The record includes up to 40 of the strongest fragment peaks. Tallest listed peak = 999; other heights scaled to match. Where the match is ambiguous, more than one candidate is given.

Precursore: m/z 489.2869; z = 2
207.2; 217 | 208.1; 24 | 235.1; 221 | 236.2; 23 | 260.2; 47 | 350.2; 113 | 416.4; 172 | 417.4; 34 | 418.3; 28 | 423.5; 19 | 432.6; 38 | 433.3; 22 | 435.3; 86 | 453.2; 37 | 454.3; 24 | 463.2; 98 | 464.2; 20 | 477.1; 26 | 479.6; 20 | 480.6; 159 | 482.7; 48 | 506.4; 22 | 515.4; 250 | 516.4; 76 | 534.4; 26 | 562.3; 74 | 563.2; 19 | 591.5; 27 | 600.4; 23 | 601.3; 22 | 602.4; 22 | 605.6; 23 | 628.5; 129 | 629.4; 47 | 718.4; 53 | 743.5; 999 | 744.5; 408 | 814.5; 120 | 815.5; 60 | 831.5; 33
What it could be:
  YADIVGVLK | very high, 99%
Precursor mass error: -0.1 ppm
Share of listed intensity explained: 89%
Cleavages seen: 7 of 8
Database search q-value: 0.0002
Protein: Aldehyde dehydrogenase domain-containing protein (KP509_24G037400, A0A8T2RTV5)
Location: 122-130
Organism: Ceratopteris richardii
Measured neutral mass: 976.559 Da
Fragment annotation: 207.2 a2, 235.1 b2, 260.2 y2, 350.2 b3, 416.4 y4, 417.4 y4 isotope, 435.3 a4, 463.2 b4, 464.2 b4 isotope, 480.6 prec-H2O 2+, 515.4 y5, 516.4 y5 isotope, 534.4 a5, 562.3 b5, 563.2 b5 isotope, 628.5 y6, 629.4 y6 isotope, 718.4 b7, 743.5 y7, 744.5 y7 isotope, 814.5 y8, 815.5 y8 isotope, 831.5 b8

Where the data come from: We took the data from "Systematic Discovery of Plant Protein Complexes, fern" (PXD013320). The analysed material came from Ceratopteris richardii. Recorded for this sample: run type: fraction series; material: frond extract; extract: native extract, size exclusion chromatography. The sample was digested using trypsin. Mass spectrometer: Orbitrap Fusion. Low-resolution MS/MS; allow 0.5 m/z on fragment masses.